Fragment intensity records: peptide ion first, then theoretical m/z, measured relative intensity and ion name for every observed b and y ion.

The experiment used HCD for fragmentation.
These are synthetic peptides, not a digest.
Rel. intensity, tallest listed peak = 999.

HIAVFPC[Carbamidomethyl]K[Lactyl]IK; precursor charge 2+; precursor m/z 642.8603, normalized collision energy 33
- [147.113, 171] = y1
- [251.150, 999] = b2
- [260.197, 88] = y2
- [322.187, 228] = b3
- [333.192, 64] = b6²⁺
- [421.256, 192] = b4
- [460.313, 162] = y3
- [568.324, 188] = b5

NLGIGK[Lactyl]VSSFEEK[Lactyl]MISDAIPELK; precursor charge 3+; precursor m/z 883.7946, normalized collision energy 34
- [147.113, 99] = y1
- [228.134, 113] = b2
- [260.197, 236] = y2
- [285.156, 149] = b3
- [398.240, 50] = b4
- [486.292, 999] = y4
- [599.376, 52] = y5
- [655.377, 58] = b6
- [670.413, 58] = y6
- [754.446, 112] = b7
- [785.440, 63] = y7
- [872.472, 286] = y8
- [889.456, 22] = b15²⁺
- [928.510, 30] = b9
- [985.556, 142] = y9
- [1116.597, 112] = y10
- [1204.621, 39] = b11
- [1333.663, 94] = b12

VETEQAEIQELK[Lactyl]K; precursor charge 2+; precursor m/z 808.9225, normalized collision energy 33
- [147.113, 395] = y1
- [229.118, 999] = b2
- [330.166, 420] = b3
- [347.229, 861] = y2
- [459.209, 67] = b4
- [460.313, 353] = y3
- [589.356, 366] = y4
- [658.304, 102] = b6
- [717.414, 427] = y5
- [830.498, 604] = y6
- [959.541, 675] = y7
- [1030.578, 945] = y8
- [1158.636, 446] = y9
- [1287.679, 264] = y10
- [1388.727, 358] = y11

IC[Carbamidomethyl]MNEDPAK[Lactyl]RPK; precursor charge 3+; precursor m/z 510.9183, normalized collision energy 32
- [147.113, 776] = y1
- [244.166, 440] = y2
- [336.214, 37] = y5²⁺
- [384.740, 972] = y6²⁺
- [400.267, 119] = y3
- [442.253, 198] = y7²⁺
- [506.775, 35] = y8²⁺
- [563.796, 262] = y9²⁺
- [600.383, 188] = y4
- [629.316, 623] = y10²⁺
- [671.420, 110] = y5
- [768.473, 999] = y6
- [883.500, 197] = y7
- [1012.542, 166] = y8
- [1126.585, 198] = y9

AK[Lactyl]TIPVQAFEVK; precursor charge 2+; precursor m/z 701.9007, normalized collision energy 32
- [147.113, 257] = y1
- [246.181, 93] = y2
- [272.160, 779] = b2
- [373.208, 578] = b3
- [375.224, 107] = y3
- [441.258, 2] = b8²⁺
- [459.258, 108] = y8²⁺
- [522.292, 93] = y4
- [566.324, 4] = y10²⁺
- [579.314, 11] = b10²⁺
- [593.329, 99] = y5
- [721.388, 92] = y6
- [820.456, 36] = y7
- [917.509, 999] = y8
- [1028.578, 3] = b9
- [1030.593, 165] = y9
- [1131.641, 289] = y10
- [1157.620, 2] = b10

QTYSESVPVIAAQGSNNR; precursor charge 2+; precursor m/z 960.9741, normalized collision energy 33
- [175.119, 49] = y1
- [230.114, 47] = b2
- [393.177, 25] = b3
- [480.209, 20] = b4
- [490.237, 11] = y4
- [547.258, 45] = y5
- [609.251, 9] = b5
- [675.317, 35] = y6
- [696.284, 11] = b6
- [746.354, 63] = y7
- [817.391, 108] = y8
- [930.475, 80] = y9
- [1029.544, 19] = y10
- [1126.596, 999] = y11
- [1225.665, 55] = y12
- [1312.697, 105] = y13
- [1441.739, 38] = y14
- [1528.771, 61] = y15
- [1691.835, 28] = y16

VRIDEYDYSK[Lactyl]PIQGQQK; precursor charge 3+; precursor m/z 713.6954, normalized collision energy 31
- [147.113, 440] = y1
- [275.171, 70] = y2
- [294.659, 19] = y5²⁺
- [351.201, 42] = y6²⁺
- [369.261, 17] = b3
- [399.727, 285] = y7²⁺
- [460.251, 196] = y4
- [484.288, 39] = b4
- [499.785, 44] = y8²⁺
- [588.310, 170] = y5
- [613.330, 154] = b5
- [671.320, 52] = b10²⁺
- [701.394, 106] = y6
- [776.388, 4] = b12²⁺
- [776.394, 4] = b6
- [798.447, 999] = y7
- [840.417, 10] = b13²⁺
- [891.421, 313] = b7
- [998.563, 32] = y8
- [1054.484, 159] = b8
- [1085.595, 27] = y9
- [1141.516, 147] = b9
- [1341.632, 133] = b10

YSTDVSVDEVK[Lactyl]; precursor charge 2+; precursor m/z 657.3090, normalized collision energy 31
- [219.134, 18] = y1
- [251.103, 559] = b2
- [467.177, 142] = b4
- [562.272, 257] = y4
- [566.246, 105] = b5
- [661.340, 176] = y5
- [748.372, 999] = y6
- [752.346, 168] = b7
- [847.441, 266] = y7
- [867.373, 58] = b8
- [962.468, 345] = y8
- [1063.515, 497] = y9
- [1150.547, 267] = y10

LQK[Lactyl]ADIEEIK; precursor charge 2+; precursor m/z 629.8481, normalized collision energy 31
- [147.113, 800] = y1
- [242.150, 613] = b2
- [260.197, 474] = y2
- [389.239, 280] = y3
- [442.266, 445] = b3
- [509.277, 126] = y8²⁺
- [518.282, 113] = y4
- [573.306, 82] = y9²⁺
- [631.366, 167] = y5
- [741.414, 32] = b6
- [746.393, 277] = y6
- [817.430, 810] = y7
- [870.457, 68] = b7
- [999.499, 80] = b8
- [1017.546, 999] = y8
- [1112.583, 50] = b9
- [1145.605, 112] = y9

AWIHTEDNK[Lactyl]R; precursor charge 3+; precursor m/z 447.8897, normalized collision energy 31
- [175.119, 377] = y1
- [258.124, 513] = b2
- [371.208, 105] = b3
- [375.235, 49] = y2
- [417.701, 55] = y6²⁺
- [486.231, 756] = y7²⁺
- [489.278, 303] = y3
- [542.773, 542] = y8²⁺
- [604.305, 261] = y4
- [609.314, 5] = b5
- [635.812, 318] = y9²⁺
- [733.348, 301] = y5
- [834.395, 999] = y6
- [853.384, 26] = b7
- [971.454, 216] = y7
- [1084.538, 8] = y8

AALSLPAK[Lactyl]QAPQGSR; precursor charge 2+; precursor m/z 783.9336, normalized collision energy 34
- [143.081, 69] = b2
- [175.119, 242] = y1
- [256.166, 76] = b3
- [319.172, 26] = y3
- [343.198, 119] = b4
- [544.284, 147] = y5
- [556.296, 182] = y10²⁺
- [615.321, 104] = y6
- [743.379, 114] = y7
- [943.496, 100] = y8
- [1014.533, 72] = y9
- [1111.585, 999] = y10
- [1224.670, 48] = y11
- [1311.702, 80] = y12

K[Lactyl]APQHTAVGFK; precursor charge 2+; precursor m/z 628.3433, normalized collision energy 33
- [147.113, 260] = y1
- [272.160, 229] = b2
- [294.181, 99] = y2
- [351.203, 154] = y3
- [380.211, 68] = y7²⁺
- [450.271, 69] = y4
- [492.767, 999] = y9²⁺
- [521.308, 118] = y5
- [528.285, 95] = y10²⁺
- [622.356, 229] = y6
- [634.331, 151] = b5
- [759.415, 446] = y7
- [984.526, 987] = y9
- [1055.563, 96] = y10
- [1109.574, 62] = b10